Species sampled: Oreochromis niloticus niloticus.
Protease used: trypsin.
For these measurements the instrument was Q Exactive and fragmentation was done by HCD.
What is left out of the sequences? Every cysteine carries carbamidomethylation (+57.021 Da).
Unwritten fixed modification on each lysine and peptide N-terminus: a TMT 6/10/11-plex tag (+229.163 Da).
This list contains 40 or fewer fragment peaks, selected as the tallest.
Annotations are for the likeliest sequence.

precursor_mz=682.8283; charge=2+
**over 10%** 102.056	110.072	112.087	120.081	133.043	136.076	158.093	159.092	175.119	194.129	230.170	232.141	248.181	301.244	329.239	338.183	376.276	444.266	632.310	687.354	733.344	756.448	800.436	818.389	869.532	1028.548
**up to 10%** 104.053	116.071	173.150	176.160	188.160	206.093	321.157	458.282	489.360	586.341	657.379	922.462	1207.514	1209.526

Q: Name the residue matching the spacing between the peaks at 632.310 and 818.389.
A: A gap of 186.079 fits tryptophan (W), residue mass 186.079.

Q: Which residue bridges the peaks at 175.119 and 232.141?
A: Gap of 57.022 observed, consistent with residue mass 57.021 for glycine (G).

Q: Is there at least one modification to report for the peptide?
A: No, there is none to report.

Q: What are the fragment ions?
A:
y1 +R 175.119
y2 +G 232.141
y5 +WWE 733.344
b4 632.310
b5 +W 818.389
y1-NH3 158.093
imm. E 102.056
imm. R-NH3 112.087
imm. W 159.092
whole tag 230.170

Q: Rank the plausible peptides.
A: ASEDWWEGR - 99%